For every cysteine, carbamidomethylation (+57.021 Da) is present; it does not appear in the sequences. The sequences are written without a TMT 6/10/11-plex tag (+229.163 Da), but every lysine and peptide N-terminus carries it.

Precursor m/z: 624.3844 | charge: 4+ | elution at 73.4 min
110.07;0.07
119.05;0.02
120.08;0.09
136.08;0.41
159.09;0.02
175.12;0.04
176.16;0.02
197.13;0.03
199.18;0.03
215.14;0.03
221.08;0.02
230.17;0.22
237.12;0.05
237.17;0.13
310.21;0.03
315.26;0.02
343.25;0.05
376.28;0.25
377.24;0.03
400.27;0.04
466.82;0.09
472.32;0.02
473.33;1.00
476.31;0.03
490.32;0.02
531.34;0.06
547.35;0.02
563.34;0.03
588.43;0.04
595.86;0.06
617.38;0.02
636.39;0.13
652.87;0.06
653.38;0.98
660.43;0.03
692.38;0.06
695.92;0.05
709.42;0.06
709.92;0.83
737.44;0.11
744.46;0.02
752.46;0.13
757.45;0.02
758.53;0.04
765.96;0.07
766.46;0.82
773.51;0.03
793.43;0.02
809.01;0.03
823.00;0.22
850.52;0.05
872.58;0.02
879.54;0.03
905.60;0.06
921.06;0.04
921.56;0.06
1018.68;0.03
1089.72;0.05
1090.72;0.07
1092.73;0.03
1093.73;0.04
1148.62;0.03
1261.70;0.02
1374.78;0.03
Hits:
1. FVVKEEDLLILTYPK 99%
Mods: only the fixed ones
Bond coverage: 13 of 14
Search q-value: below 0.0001
Stretches of unproven order: V3-K4
Annotated peaks: y2 (473.33) | b7++ (653.38) | b8++ (709.92) | b9++ (766.46) | imm(Y) (136.08) | y1 (376.28) | b10++ (823.00) | intact tag (230.17) | y2++ (237.17) | y3 (636.39) | y4 (737.44) | b4++ (466.82) | imm(F) (120.08) | b12-H2O++ iso1 (921.56) | b6++ (595.86) | b5++ (531.34) | y5 (850.52) | b12-H2O++ (921.06) | int LT (215.14) | b1 (377.24) | b2 (476.31) | b11++ (879.54) | int LT-H2O (197.13) | b9-H2O++ (757.45)

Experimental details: The biological source of the sample is Mus musculus. Tissue lysis in RIPA, acetone precipitation, trypsin digestion, TMT11plex labelling, ZIC-HILIC glycopeptide enrichment; Vanquish Neo nanoLC, Orbitrap Exploris 240, DDA stepped HCD. Recorded for this sample: strain: C57BL/6N; sex: male and female mixed in TMT set. Digest: trypsin. MS2 spectra: HCD, acquired on Orbitrap Exploris 240.